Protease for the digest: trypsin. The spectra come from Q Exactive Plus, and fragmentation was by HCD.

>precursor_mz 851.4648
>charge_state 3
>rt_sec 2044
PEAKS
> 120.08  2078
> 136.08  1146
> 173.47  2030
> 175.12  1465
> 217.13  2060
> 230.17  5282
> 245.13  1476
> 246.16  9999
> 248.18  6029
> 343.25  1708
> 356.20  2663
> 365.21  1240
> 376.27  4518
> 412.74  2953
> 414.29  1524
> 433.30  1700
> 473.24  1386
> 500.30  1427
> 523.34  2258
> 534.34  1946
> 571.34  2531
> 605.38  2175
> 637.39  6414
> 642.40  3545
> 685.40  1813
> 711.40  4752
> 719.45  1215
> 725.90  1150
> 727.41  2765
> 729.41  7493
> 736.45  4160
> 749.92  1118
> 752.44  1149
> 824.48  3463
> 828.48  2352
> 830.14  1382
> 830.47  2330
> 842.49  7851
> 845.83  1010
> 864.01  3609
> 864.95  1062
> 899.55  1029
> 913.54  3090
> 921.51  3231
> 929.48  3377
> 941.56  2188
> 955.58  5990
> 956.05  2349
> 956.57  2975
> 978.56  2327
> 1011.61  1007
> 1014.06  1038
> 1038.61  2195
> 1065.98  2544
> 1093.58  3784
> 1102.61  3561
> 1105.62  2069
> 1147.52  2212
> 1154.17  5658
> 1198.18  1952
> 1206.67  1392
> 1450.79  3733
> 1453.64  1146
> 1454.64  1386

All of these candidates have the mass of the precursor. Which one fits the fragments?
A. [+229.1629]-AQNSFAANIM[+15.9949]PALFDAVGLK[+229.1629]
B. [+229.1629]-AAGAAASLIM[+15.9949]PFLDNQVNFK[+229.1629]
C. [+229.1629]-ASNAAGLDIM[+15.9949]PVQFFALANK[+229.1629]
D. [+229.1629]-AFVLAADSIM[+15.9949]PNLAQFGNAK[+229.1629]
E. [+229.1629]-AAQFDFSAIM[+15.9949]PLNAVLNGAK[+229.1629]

[+229.1629]-AAGAAASLIM[+15.9949]PFLDNQVNFK[+229.1629], option B. Count of matched b and y ions: 1 for A, 15 for B, 2 for C, 1 for D and 2 for E.

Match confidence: 99%
Identified fragments: {"120.08": "immonium F", "230.17": "intact tag", "376.27": "y1", "473.24": "int. PFLD", "500.30": "b4", "523.34": "y2", "571.34": "b5", "637.39": "y3", "711.40": "b7-H2O", "725.90": "y10^2+", "729.41": "b7", "736.45": "y4", "824.48": "b8-H2O", "830.14": "parent-CH4SO^3+", "830.47": "parent-CH4SO^3+ iso1", "842.49": "b8", "955.58": "b9", "978.56": "y6", "1038.61": "b10-CH4SO", "1093.58": "y7", "1102.61": "b10", "1206.67": "y8", "1450.79": "y10"}